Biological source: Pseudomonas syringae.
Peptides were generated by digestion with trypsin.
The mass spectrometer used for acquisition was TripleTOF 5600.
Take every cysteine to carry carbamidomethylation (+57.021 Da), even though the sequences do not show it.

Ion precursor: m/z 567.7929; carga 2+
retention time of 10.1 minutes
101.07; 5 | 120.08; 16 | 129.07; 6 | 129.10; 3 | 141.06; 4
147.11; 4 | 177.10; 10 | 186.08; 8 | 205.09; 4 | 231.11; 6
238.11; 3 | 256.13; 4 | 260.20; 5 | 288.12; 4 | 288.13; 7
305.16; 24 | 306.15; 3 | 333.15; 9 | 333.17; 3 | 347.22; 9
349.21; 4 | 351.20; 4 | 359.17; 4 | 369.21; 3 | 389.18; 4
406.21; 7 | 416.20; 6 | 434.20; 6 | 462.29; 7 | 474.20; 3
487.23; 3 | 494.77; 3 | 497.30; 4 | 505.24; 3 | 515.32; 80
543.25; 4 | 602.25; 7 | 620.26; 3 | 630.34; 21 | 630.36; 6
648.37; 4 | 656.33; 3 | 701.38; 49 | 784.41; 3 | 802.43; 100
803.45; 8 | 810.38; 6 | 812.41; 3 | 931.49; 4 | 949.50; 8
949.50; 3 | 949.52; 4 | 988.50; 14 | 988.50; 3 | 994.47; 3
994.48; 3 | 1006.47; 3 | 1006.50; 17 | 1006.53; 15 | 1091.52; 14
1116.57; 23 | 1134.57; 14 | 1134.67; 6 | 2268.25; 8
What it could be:
* GAGFTADPASLK (99%)
Mods: none; Theoretical neutral mass: 1133.5717 Da; Share of listed intensity explained: 71%; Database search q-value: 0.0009; Observed mass: 1133.571 Da; Order not shown by the fragments: G1-A2, P8-A9
Fragment ions: 101.07 (a2+), 120.08 (immonium F), 129.07 (b2+), 129.10 (y1-H2O+), 147.11 (y1+), 177.10 (int(GF-CO)), 186.08 (b3+), 205.09 (int(GF)), 260.20 (y2+), 288.12 (int(TAD)), 288.13 (int(GFT-H2O)), 305.16 (a4+), 306.15 (int(GFT)), 333.15 (b4+), 347.22 (y3+), 351.20 (y7++), 369.21 (int(PASL)), 406.21 (a5+), 416.20 (b5-H2O+), 434.20 (b5+), 487.23 (b6-H2O+), 494.77 (y10-H2O++), 497.30 (y5-H2O+), 505.24 (b6+), 515.32 (y5+), 602.25 (b7-H2O+), 620.26 (b7+), 630.34 (y6+), 701.38 (y7+), 784.41 (y8-H2O+), 802.43 (y8+), 931.49 (y9-H2O+), 949.50 (y9+), 988.50 (y10-H2O+), 1006.53 (y10+)